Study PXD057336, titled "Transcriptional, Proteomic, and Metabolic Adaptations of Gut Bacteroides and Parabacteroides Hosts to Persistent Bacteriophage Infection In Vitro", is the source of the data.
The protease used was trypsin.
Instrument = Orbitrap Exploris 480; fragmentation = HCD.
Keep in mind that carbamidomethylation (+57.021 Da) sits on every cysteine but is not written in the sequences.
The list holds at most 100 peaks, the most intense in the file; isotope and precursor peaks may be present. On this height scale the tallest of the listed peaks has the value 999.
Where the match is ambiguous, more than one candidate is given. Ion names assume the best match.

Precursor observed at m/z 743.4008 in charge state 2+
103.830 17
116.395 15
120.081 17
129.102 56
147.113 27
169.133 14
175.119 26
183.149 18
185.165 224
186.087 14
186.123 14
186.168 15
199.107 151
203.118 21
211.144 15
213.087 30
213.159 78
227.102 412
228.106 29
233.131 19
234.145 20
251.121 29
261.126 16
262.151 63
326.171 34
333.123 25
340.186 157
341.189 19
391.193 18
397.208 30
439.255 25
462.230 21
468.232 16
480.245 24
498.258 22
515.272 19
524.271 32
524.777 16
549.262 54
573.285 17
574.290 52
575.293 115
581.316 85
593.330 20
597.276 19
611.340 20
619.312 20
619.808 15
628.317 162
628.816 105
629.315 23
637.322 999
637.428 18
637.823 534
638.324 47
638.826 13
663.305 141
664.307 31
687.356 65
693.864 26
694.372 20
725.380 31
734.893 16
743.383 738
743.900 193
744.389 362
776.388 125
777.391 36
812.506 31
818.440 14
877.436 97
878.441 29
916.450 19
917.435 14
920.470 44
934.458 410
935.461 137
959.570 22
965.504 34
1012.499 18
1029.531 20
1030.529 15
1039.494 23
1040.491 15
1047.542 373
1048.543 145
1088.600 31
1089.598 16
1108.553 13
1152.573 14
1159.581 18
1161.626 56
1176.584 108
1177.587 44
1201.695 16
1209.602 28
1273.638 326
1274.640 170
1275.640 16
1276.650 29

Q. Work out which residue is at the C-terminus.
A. Arginine, R.

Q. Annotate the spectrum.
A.
175.119: y1 +R
262.151: y2 +S
391.193: y3 +E
462.230: y4 +A
549.262: y5 +S
663.305: y6 +N
776.388: y7 +L
877.436: y8 +T
934.458: y9 +G
1047.542: y10 +L
524.271: y10^2
1176.584: y11 +E
1273.638: y12 +P
637.322: y12^2
693.864: y13^2 +I
213.159: b2 +VI
439.255: b4 +PE
916.450: y9-18
917.435: y9-17
1029.531: y10-18
515.272: y10-18^2
628.317: y12-18^2
185.165: a2
183.149: int IP-28
199.107: int PE-28
211.144: int IP
227.102: int PE
340.186: int IPE
397.208: int PELG
498.258: int PELGT
611.340: int PELGTL
186.168: a2 M+1
228.106: int PE M+1
341.189: int IPE M+1
524.777: y10^2 M+1
628.816: y12-18^2 M+1
629.315: y12-18^2 M+2
637.823: y12^2 M+1
638.324: y12^2 M+2
638.826: y12^2 M+3
664.307: y6 M+1
777.391: y7 M+1
878.441: y8 M+1
935.461: y9 M+1
1030.529: y10-18 M+1
1048.543: y10 M+1
1177.587: y11 M+1
1274.640: y12 M+1
1275.640: y12 M+2

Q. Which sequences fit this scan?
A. VIPELGTLNSAESR, confident
Looks chimeric with: FMTSTPEAAEYLK, 2+, precursor 744.35. Ions: y1 147.113, y6 694.372, y8 920.470, y10 1108.553, y11 1209.602